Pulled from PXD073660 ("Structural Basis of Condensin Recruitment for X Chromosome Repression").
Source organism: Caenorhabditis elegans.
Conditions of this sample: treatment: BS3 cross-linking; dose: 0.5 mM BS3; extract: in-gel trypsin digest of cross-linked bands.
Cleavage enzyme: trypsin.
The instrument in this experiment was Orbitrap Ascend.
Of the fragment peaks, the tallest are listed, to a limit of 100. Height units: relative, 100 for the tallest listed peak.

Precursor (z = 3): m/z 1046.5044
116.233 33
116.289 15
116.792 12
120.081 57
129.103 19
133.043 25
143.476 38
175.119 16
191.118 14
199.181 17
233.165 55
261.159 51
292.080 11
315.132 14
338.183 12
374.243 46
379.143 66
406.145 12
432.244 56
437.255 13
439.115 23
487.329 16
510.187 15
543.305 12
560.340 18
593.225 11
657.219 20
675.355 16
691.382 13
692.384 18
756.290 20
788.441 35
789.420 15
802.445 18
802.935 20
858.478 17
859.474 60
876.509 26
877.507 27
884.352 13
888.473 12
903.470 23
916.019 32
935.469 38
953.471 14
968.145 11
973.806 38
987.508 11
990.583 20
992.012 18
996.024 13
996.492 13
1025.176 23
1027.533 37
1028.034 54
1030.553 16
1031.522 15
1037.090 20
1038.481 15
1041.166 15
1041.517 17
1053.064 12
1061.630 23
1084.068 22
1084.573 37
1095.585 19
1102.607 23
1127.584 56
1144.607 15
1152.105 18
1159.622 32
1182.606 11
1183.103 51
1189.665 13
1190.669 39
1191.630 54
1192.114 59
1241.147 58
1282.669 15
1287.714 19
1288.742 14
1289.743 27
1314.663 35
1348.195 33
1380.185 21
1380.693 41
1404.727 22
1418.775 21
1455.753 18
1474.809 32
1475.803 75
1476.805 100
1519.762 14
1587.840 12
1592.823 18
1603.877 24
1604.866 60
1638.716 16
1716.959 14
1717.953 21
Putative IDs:
1. AFC(+57.02)MM(+15.99)VQSLAINVHDLM(+15.99)LQDITHVYR (0.98)
Mods: carbamidomethylation on C3, oxidation on M5 and oxidation on M17 | Elemental formula: C136H217N37O40S4 | Protein: Condensin complex subunit 1 (dpy-28, Q9U2M1) | Residues: 360-385 | Species: Caenorhabditis elegans | Neutral mass: 3136.491 Da | Residues whose order the peaks leave open: A1-F2, N12-H14, L16-M17, T22-H23
Annotated peaks:
imm. F: 120.081
imm. C(cam): 133.043
y1: 175.119
a2: 191.118
y2: 338.183
b3: 379.143
y3: 437.255
int C(+57.02)MM(+15.99): 439.115
b4: 510.187
b5-CH4SO: 593.225
b5: 657.219
y5: 675.355
b6: 756.290
y6: 788.441
b7: 884.352
y7: 903.470
y15++: 935.469
y24+++: 973.806
y16++: 992.012
parent-CH4SO+++: 1025.176
y17++: 1027.533
y17++ isotope: 1028.034
y8: 1031.522
y18++: 1084.068
y18++ isotope: 1084.573
y19-CH4SO++: 1095.585
y19++: 1127.584
y9: 1144.607
y20-CH4SO++: 1159.622
y20-H2O++: 1182.606
y20-NH3++: 1183.103
y20++: 1191.630
y21++: 1241.147
y22-CH4SO++: 1282.669
y22++: 1314.663
y23-CH4SO++: 1348.195
y23++: 1380.185
y23++ isotope: 1380.693
y11: 1404.727
y12-CH4SO: 1455.753
y12: 1519.762
y13-CH4SO: 1592.823